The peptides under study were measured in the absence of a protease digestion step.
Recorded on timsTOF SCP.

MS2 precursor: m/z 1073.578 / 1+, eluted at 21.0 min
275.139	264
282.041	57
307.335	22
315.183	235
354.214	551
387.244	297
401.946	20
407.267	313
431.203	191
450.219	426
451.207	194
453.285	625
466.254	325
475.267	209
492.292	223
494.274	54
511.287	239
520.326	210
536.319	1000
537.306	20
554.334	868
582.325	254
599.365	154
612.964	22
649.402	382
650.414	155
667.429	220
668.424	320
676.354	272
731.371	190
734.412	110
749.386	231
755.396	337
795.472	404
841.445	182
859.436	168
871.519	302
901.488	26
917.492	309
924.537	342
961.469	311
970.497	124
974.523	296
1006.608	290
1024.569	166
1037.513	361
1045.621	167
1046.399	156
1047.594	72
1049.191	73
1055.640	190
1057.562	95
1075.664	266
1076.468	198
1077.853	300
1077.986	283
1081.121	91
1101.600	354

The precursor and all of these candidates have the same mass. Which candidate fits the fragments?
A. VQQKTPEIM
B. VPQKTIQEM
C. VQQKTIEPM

Answer: B

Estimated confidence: near certain, 99%
Identified fragments: 354.214: internal PQK, 453.285: b4, 536.319: b5-H2O, 537.306: b5-NH3, 554.334: b5, 649.402: b6-H2O, 650.414: b6-NH3, 667.429: b6, 731.371: y6-H2O, 749.386: y6, 795.472: b7, 859.436: y7-H2O, 924.537: b8, 974.523: y8